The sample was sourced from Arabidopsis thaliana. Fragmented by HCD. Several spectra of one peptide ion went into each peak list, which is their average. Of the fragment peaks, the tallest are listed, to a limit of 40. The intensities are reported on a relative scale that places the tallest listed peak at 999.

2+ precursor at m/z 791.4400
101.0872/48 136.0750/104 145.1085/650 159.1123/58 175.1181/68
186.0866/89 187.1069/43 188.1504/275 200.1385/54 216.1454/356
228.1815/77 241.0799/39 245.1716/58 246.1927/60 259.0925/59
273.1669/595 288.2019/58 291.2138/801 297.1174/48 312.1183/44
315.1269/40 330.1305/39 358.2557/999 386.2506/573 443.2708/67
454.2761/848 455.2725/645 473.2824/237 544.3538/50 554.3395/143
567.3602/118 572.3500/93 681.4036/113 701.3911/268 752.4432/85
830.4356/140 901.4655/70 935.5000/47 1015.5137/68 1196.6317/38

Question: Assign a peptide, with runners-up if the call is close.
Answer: [+144.1021]-AGISVEEANIYK[+144.1021]
Assignment confidence: near certain, 99%

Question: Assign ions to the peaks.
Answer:
ion	m/z
imm(Y)	136.0750
intact tag	145.1085
int(SV-CO)	159.1123
int(AN)	186.0866
int(SV)	187.1069
a1	188.1504
b1	216.1454
int(EE-H2O)	241.0799
a2	245.1716
int(EE)	259.0925
b2	273.1669
y1	291.2138
int(EAN-H2O)	297.1174
int(EEA-H2O)	312.1183
int(EAN)	315.1269
int(EEA)	330.1305
a3	358.2557
b3	386.2506
y2	454.2761
b4-H2O	455.2725
b4	473.2824
a5	544.3538
b5-H2O	554.3395
y3	567.3602
b5	572.3500
y4	681.4036
b6	701.3911
y5	752.4432
b7	830.4356
b8	901.4655
b9	1015.5137
y9	1196.6317